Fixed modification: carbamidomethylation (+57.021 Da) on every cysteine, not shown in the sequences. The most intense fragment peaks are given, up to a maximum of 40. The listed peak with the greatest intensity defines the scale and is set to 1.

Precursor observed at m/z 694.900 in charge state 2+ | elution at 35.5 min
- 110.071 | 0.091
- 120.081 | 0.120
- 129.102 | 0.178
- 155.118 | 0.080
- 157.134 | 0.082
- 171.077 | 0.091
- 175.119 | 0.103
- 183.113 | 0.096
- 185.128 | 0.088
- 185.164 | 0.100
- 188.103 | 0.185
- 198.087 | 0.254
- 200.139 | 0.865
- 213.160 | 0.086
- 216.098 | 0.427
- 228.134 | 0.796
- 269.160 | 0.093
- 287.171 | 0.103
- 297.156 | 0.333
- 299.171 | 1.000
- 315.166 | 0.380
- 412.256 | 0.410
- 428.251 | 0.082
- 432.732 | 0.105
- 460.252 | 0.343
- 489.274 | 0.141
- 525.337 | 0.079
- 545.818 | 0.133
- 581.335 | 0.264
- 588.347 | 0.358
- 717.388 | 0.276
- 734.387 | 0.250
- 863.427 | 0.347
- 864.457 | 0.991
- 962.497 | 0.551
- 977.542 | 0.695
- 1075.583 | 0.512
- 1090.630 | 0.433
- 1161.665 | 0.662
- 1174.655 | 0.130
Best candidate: NIALIFEKPSTR
Est. probability: 0.99
Mods: none
Elemental formula: C63H105N17O18
Calculated mass: 1387.7823 Da
Share of listed intensity explained: 65%
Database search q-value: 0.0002
From protein: Ornithine carbamoyltransferase (argF, B0M9C8)
Protein positions: 46-57
Order not fixed by the main ion series: N1-I2, P9-T11
Peak labels: 120.08 -> Imm-F, 157.13 -> internal IA-CO, 175.12 -> y1, 185.13 -> internal IA, 200.14 -> a2, 228.13 -> b2, 299.17 -> b3, 412.26 -> b4, 432.73 -> y7^2+, 460.25 -> y4, 489.27 -> y8^2+, 525.34 -> b5, 545.82 -> y9^2+, 581.34 -> y10^2+, 588.35 -> y5, 717.39 -> y6, 864.46 -> y7, 977.54 -> y8, 1090.63 -> y9, 1161.67 -> y10
Looks chimeric with: NTVIVEGANMLTK, 2+, precursor 695.38. Ions: 216.10 -> b2, 315.17 -> b3, 428.25 -> b4, 734.39 -> y7, 863.43 -> y8, 962.50 -> y9, 1075.58 -> y10, 1174.66 -> y11

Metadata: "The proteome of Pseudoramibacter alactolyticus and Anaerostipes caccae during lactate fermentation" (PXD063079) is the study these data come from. Species in the dataset: Anaerostipes caccae and Pseudoramibacter alactolyticus. Conditions of this sample: material: cells; time: mid-exponential phase. The digesting enzyme was trypsin. Note that the data were acquired on Q Exactive with HCD fragmentation.